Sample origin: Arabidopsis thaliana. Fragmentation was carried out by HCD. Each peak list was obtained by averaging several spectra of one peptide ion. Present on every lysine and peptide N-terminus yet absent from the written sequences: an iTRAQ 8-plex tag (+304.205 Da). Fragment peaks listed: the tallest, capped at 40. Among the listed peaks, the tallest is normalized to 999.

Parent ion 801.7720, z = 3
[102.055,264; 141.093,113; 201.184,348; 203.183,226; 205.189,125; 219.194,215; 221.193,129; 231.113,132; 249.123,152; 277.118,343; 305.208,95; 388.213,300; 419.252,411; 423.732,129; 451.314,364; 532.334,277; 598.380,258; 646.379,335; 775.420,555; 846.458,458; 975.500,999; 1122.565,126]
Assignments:
y1+: 451.314
y2+: 598.380
b1+: 419.252
b2+: 532.334
b3+: 646.379
b4+: 775.420
b5+: 846.458
b6+: 975.500
b7+: 1122.565
int(EF-CO): 249.123
int(EF): 277.118
immonium E: 102.055
whole tag: 305.208
Leading candidate: NLNEAEFEALLQEFK
Confidence: almost certain
Matched intensity: 73%; Bonds covered: 9 of 14; Protein's organism: Arabidopsis thaliana; Residues the ladder does not order: E8-E13